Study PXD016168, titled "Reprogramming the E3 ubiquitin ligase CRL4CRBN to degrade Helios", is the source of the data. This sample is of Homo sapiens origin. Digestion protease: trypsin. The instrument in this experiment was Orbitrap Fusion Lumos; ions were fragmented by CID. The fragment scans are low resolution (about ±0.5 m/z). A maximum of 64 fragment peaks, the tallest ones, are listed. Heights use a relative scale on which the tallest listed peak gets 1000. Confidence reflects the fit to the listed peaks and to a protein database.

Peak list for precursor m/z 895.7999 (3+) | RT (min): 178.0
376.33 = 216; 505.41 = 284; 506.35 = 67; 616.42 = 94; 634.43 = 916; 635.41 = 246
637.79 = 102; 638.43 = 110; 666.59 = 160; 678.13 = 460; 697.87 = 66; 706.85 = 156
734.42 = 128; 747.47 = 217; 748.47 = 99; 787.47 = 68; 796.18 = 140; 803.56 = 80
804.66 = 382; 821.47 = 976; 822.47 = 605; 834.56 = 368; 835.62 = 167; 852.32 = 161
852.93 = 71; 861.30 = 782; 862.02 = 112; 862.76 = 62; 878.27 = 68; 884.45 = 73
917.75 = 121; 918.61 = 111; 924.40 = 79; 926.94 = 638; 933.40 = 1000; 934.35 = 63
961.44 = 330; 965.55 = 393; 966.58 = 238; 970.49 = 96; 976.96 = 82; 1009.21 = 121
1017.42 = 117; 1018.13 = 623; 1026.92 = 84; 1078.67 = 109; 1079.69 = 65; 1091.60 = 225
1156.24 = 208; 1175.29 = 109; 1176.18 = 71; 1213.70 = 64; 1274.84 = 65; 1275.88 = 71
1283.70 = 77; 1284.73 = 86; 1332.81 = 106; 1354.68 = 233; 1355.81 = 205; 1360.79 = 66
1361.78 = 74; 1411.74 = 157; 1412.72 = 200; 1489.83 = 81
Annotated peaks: y1 = 376.33; y2 = 505.41; y3 = 634.43; y4 = 747.47; y5 = 834.56; y6 = 965.55; y7 = 1078.67; y9 = 1274.84; y10(2+) = 666.59; y13(2+) = 787.47; y15(2+) = 884.45; y16(2+) = 933.40; y17(2+) = 976.96; b4 = 734.42; b5 = 821.47; b10 = 1283.70; b11 = 1354.68; b11(2+) = 678.13; b12 = 1411.74; b14(2+) = 804.66; b15(2+) = 861.30; b16(2+) = 926.94; b18(2+) = 1026.92; y3-H2O = 616.42; b16-H2O(2+) = 917.75; y2 isotope = 506.35; y3 isotope = 635.41; y4 isotope = 748.47; b5 isotope = 822.47; y5 isotope = 835.62; y6 isotope = 966.58; y7 isotope = 1079.69; b11 isotope = 1355.81
Potential peptides:
1. [TMT6plex]-QMNMSPPPGNAGPVIMSIEEK[TMT6plex] [99%]
Chemical formula: C110[13C]8H195N27[15N]2O35S3
Theoretical neutral mass: 2684.3742 Da
Error: +1.4 ppm
Backbone bonds with an ion: 14 of 20
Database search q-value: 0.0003
Neutral mass: 2684.378 Da